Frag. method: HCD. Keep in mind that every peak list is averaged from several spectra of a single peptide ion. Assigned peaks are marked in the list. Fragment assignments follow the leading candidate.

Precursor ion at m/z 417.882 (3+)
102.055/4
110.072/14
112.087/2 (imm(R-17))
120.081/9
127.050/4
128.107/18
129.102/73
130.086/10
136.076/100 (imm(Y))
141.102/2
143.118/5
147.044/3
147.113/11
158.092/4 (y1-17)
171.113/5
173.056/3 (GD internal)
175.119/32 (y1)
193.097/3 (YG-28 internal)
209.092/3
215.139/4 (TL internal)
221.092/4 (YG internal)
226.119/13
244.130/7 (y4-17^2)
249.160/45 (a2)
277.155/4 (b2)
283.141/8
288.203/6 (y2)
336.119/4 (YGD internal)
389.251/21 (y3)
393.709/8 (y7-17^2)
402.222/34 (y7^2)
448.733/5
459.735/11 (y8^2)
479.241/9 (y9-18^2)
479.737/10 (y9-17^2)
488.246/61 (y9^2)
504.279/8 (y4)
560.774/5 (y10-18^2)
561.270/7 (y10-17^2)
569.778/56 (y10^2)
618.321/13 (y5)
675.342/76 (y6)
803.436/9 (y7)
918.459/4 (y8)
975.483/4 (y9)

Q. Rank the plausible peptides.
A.
1. LYGDKGNDTLR	confident, 99%

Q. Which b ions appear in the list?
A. b2.